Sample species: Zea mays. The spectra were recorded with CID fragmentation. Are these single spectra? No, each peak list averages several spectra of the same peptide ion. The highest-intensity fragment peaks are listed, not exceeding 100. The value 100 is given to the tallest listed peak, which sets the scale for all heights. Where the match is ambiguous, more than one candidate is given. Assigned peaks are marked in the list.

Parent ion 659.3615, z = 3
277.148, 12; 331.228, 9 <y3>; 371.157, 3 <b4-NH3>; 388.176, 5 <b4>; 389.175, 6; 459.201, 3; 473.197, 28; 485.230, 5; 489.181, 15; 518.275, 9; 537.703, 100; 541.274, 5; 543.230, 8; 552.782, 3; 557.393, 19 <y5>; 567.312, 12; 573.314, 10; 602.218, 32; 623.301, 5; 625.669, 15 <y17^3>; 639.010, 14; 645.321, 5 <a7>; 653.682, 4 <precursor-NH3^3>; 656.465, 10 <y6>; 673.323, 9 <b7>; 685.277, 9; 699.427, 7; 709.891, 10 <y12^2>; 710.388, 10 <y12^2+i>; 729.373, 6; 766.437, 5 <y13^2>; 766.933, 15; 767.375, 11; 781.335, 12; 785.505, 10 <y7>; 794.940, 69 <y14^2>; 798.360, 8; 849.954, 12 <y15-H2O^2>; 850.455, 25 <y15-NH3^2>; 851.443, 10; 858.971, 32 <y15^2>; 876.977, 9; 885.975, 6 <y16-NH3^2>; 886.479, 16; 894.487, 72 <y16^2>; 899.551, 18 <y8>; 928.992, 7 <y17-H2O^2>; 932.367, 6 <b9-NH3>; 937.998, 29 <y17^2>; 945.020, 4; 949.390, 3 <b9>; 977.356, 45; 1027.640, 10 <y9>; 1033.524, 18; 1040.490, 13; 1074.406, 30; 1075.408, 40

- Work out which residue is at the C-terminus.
  Lysine, i.e. K.

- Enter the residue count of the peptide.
  18 amino acid residues.

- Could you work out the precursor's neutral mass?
  Mass (neutral) 1975.063 Da, computed as (m/z − 1.00728) × 3.

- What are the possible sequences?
  TSAQGLDEFKNEVLLIAK
Certainty: 99%
Alternative assignments: none